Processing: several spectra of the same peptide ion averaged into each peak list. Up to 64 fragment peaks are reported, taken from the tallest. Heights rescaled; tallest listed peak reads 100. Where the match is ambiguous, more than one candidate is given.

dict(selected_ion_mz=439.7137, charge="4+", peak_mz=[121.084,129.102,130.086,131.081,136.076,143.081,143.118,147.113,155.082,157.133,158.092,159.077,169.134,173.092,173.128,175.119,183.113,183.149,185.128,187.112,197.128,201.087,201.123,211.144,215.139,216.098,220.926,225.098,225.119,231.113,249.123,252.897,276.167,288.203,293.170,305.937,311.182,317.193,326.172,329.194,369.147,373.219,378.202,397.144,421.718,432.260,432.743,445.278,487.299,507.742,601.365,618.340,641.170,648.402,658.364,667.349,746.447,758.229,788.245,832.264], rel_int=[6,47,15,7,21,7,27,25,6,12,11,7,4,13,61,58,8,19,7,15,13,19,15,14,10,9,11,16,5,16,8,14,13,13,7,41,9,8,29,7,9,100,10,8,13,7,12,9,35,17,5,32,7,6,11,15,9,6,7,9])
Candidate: AEIEGEIGDSHMGLAAR (high, 99%)
Molecular formula: C72H118N22O27S
Calculated mass: 1754.8257 Da
Protein match: Protein RecA (recA, P0A7G6)
Organism: Escherichia coli
Stretches of unproven order: A1-E2, I3-I7, G8-D9, G13-L14
Marked peaks:
* 175.12 = y1
* 487.30 = y5
* 618.34 = y6
* 201.09 = b2
* 507.74 = y10++
* 173.09 = a2
* 421.72 = y8++
* 158.09 = y1-NH3
* 378.20 = y7++
* 317.19 = y3
* 397.14 = GDSH internal

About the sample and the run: The biological source of the sample is Escherichia coli. Peptide fragmentation: HCD.